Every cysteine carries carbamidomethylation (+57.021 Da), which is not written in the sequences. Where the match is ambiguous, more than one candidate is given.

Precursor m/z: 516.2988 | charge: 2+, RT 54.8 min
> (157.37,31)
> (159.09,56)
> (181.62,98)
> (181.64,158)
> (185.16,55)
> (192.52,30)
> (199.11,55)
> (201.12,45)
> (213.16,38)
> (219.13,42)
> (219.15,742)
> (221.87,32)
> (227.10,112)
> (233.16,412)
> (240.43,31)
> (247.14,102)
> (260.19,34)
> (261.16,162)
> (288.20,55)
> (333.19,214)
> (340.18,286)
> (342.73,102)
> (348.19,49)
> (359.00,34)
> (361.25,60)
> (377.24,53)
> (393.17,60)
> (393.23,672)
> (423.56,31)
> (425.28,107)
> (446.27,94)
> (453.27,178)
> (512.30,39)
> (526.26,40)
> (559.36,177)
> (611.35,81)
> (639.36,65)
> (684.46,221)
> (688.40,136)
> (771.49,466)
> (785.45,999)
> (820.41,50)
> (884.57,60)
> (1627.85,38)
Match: VFPELIWK [0.99]
PTMs: none
Precursor mass error: -2.0 ppm
Matched intensity: 58%
Bonds covered: 5 of 7
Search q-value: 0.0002
Taxon: Saccharomyces cerevisiae
Residues whose order the peaks leave open: V1-F2, W7-K8
Annotation: y2 (333.19) | y3 (446.27) | y4 (559.36) | y5 (688.40) | y6 (785.45) | y6^2 (393.23) | b2 (247.14) | a2 (219.15) | internal-PE-28 (199.11) | internal-PE (227.10) | internal-PEL (340.18) | internal-PELI (453.27) | immonium W (159.09)
Another precursor seems to contribute: FLSPLLTLK (2+, m/z 516.33): b2 (261.16) | y3 (361.25) | y6 (684.46) | y7 (771.49) | y8 (884.57)

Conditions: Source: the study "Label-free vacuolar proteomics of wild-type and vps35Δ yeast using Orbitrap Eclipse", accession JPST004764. Sample from Saccharomyces cerevisiae. Recorded for this sample: strain: BY4741; material: isolated vacuoles; genotype: vps35 deletion; time: stationary phase. Digestion of the proteins employed trypsin. Acquired on Orbitrap Eclipse with HCD.